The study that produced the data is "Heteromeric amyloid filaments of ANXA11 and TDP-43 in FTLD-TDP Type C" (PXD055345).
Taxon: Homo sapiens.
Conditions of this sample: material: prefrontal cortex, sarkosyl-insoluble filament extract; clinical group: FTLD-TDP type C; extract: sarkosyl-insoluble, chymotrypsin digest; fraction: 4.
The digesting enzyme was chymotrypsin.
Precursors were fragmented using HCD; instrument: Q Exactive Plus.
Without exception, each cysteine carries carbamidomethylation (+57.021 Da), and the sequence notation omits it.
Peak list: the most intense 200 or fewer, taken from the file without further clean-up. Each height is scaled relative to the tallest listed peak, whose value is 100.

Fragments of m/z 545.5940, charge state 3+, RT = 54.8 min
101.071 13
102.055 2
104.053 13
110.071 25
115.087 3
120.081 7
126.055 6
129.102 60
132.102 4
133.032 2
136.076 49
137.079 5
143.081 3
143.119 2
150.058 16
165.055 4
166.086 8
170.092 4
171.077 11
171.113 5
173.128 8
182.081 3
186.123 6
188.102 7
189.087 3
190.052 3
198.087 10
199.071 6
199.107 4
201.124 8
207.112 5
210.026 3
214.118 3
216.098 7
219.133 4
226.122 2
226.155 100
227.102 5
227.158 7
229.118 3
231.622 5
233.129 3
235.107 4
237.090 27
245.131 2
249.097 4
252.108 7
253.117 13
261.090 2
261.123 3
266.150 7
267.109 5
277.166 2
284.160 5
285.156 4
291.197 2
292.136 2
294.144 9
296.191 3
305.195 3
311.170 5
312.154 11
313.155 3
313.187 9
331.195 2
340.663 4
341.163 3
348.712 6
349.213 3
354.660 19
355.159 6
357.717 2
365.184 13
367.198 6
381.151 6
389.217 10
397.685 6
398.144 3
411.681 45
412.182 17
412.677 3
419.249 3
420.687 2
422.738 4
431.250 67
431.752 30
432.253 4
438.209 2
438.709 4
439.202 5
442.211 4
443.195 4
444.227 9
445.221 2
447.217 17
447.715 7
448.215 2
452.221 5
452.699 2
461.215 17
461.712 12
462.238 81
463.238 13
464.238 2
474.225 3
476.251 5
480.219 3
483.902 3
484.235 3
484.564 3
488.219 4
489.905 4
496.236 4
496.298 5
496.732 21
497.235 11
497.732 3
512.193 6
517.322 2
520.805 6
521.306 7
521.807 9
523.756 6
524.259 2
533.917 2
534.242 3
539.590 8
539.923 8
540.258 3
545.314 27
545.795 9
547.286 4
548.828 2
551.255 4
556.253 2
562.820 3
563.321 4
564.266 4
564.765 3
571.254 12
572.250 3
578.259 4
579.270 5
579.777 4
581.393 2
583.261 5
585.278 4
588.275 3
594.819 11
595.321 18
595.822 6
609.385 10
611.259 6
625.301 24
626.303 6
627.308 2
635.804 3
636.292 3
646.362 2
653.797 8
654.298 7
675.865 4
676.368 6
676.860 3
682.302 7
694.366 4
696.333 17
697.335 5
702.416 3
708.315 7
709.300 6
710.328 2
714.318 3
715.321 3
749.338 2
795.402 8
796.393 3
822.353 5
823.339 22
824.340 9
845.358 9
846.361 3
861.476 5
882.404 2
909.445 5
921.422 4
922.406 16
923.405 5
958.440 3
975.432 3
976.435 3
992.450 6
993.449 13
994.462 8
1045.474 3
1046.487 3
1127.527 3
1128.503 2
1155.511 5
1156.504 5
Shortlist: {"QSIMEHNVAYPKSM": "very high, 99%"}
Mods: none
Molecular formula: C70H111N19O22S2
Monoisotopic mass: 1633.7592 Da
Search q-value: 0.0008
Source protein: Protein kinase C beta type (PRKCB, P05771)
Position in protein: 551-564
Taxon: Homo sapiens
Measured neutral mass: 1633.760 Da
Residues the ladder does not order: Q1-S2
Ion assignments: 101.07 -> a1 | 102.06 -> imm E | 104.05 -> imm M | 110.07 -> imm H | 136.08 -> imm Y | 137.08 -> imm Y iso1 | 143.12 -> int(VA-CO) | 150.06 -> y1 | 171.11 -> int(VA) | 173.13 -> int(SI-CO) | 186.12 -> int(NV-CO) | 188.10 -> a2 | 198.09 -> b2-H2O | 199.07 -> b2-NH3 | 201.12 -> int(SI) | 207.11 -> int(AY-CO) | 214.12 -> int(NV) | 216.10 -> b2 | 226.16 -> int(PK) | 227.16 -> int(PK) iso1 | 231.62 -> y4²⁺ | 233.13 -> int(YP-CO) | 235.11 -> int(AY) | 237.09 -> y2 | 245.13 -> int(IM) | 249.10 -> int(EH-H2O) | 252.11 -> int(HN) | 261.09 -> int(ME) | 261.12 -> int(YP) | 267.11 -> int(EH) | 285.16 -> int(NVA) | 311.17 -> b3-H2O | 312.15 -> b3-NH3 | 313.16 -> b3-NH3 iso1 | 313.19 -> int(PKS) | 354.66 -> b6-H2O²⁺ | 355.16 -> b6-H2O²⁺ iso1 | 365.18 -> y3 | 381.15 -> int(EHN) | 389.22 -> int(YPK) | 411.68 -> b7-H2O²⁺ | 412.18 -> b7-H2O²⁺ iso1 | 420.69 -> b7²⁺ | 442.21 -> b4-H2O | 443.20 -> b4-NH3 | 444.23 -> y4-H2O | 448.22 -> int(NVAY) | 461.22 -> b8-H2O²⁺ | 461.71 -> b8-H2O²⁺ iso1 | 462.24 -> y4 | 463.24 -> y4 iso1 | 464.24 -> y4 iso2 | 476.25 -> int(YPKS) | 480.22 -> int(EHNV) | 496.73 -> b9-H2O²⁺ | 497.24 -> b9-H2O²⁺ iso1 | 497.73 -> b9-H2O²⁺ iso2 | 512.19 -> int(MEHN) | 523.76 -> y9²⁺ | 524.26 -> y9²⁺ iso1 | 539.59 -> p-H2O³⁺ | 539.92 -> p-H2O³⁺ iso1 | 540.26 -> p-H2O³⁺ iso2 | 571.25 -> b5-H2O | 578.26 -> b10-H2O²⁺ | 579.27 -> y10-H2O²⁺ | 588.28 -> y10²⁺ | 625.30 -> y5 | 626.30 -> y5 iso1 | 627.31 -> y5 iso2 | 653.80 -> y11²⁺ | 654.30 -> y11²⁺ iso1 | 696.33 -> y6 | 697.34 -> y6 iso1 | 708.32 -> b6-H2O | 709.30 -> b6-NH3 | 795.40 -> y7 | 822.35 -> b7-H2O | 823.34 -> b7-NH3 | 824.34 -> b7-NH3 iso1 | 909.45 -> y8 | 921.42 -> b8-H2O | 922.41 -> b8-NH3 | 923.41 -> b8-NH3 iso1 | 992.45 -> b9-H2O | 993.45 -> b9-NH3 | 1155.51 -> b10-H2O